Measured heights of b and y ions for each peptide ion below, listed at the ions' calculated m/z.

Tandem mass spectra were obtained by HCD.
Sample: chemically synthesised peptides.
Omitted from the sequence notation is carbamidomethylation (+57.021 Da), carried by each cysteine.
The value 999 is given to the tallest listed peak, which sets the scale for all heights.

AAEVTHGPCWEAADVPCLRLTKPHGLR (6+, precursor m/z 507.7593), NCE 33
143.081 207 b2+
175.119 46 y1+
241.645 34 y4++
272.124 70 b3+
288.203 7 y2+
290.172 139 y5++
333.664 4 b7++
345.224 53 y3+
354.219 7 y6++
371.193 15 b4+
382.190 6 b8++
397.588 5 y10+++
450.931 26 y11+++
462.206 35 b9++
482.283 60 y4+
483.282 881 y12+++
516.305 151 y13+++
539.336 10 y9++
554.647 69 y14+++
578.326 71 y15+++
579.336 200 y5+
595.878 33 y10++
602.005 21 y16+++
609.299 29 b6+
619.767 30 b11++
655.285 12 b12++
666.321 37 b7+
675.893 102 y11++
707.431 21 y6+
724.419 999 y12++
773.954 105 y13++
808.479 8 y7+
831.467 130 y14++
866.986 45 y15++
902.504 16 y16++
921.563 9 y8+
923.404 97 b9+
1109.483 36 b10+
1238.526 5 b11+

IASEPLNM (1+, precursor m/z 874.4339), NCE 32
150.058 22 y1+
185.128 141 b2+
264.101 485 y2+
272.160 86 b3+
377.185 74 y3+
401.203 94 b4+
474.238 999 y4+
498.256 50 b5+
603.281 14 y5+
611.340 28 b6+
725.383 15 b7+

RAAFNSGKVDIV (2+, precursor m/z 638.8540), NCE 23
231.170 42 y2+
299.183 23 b3+
346.197 8 y3+
416.725 29 b8++
445.266 13 y4+
446.251 36 b4+
466.259 288 b9++
523.773 640 b10++
560.294 71 b5+
580.315 999 b11++
647.326 58 b6+
704.347 75 b7+
832.442 132 b8+
931.511 72 b9+
1046.538 44 b10+

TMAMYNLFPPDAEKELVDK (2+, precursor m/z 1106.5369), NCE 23
147.113 13 y1+
262.140 81 y2+
304.133 19 b3+
361.208 25 y3+
474.292 17 y4+
598.236 26 b5+
712.279 23 b6+
807.922 19 y14++
825.363 161 b7+
889.454 63 y15++
931.509 63 y8+
954.974 47 y16++
972.432 298 b8+
990.493 101 y17++
1033.484 115 b18++
1143.589 22 y10+
1240.642 999 y11+
1387.710 231 y12+

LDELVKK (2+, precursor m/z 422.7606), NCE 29
147.113 506 y1+
229.118 372 b2+
275.208 283 y2+
358.161 404 b3+
366.219 88 y6++
374.276 143 y3+
471.245 62 b4+
487.360 187 y4+
616.403 480 y5+
731.430 999 y6+

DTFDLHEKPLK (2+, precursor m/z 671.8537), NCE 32
147.113 999 y1+
217.082 765 b2+
357.250 837 y3+
376.227 226 y6++
479.177 370 b4+
485.345 428 y4+
490.282 348 y8++
563.816 345 y9++
614.340 431 y10++
751.446 606 y6+
979.557 454 y8+